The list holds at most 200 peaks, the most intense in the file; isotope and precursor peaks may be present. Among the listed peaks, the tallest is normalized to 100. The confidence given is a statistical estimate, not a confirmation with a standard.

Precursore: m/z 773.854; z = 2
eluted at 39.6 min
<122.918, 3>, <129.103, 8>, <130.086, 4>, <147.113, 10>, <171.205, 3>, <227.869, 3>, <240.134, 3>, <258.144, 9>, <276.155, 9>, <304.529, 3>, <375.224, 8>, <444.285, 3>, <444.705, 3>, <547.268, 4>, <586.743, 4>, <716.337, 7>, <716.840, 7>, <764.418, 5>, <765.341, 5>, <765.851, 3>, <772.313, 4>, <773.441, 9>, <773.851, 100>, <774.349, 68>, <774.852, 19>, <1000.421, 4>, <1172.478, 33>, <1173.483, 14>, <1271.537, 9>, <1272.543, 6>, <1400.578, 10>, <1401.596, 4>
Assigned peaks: 773.851 [parent++], 774.349 [parent++ iso1], 1172.478 [b11+], 774.852 [parent++ iso2], 1173.483 [b11+ iso1], 147.113 [y1+], 1400.578 [b13+], 276.155 [y2+], 1271.537 [b12+], 258.144 [y2-H2O+], 129.103 [y1-H2O+], 375.224 [y3+], 716.840 [y13++ iso1], 716.337 [y13++], 1272.543 [b12+ iso1], 765.341 [parent-NH3++], 547.268 [y5+], 1000.421 [b9+], 130.086 [y1-NH3+], 586.743 [b11++]
ID: DANAERDVEGDVEK, 90%
Modified residues: none
Formula: C61H99N19O28
Monoisotopic mass: 1545.6907 Da
Explained intensity: 88%
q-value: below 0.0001
Taxon: Bacillus atrophaeus
Neutral mass: 1545.693 Da

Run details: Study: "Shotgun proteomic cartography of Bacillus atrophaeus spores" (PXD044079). Sample origin: Bacillus atrophaeus ATCC 9372. Conditions of this sample: strain: ATCC 9372; material: spores; extract: SDS-PAGE single band, trypsin digest. Proteolysis was carried out with trypsin. Run on Q Exactive HF.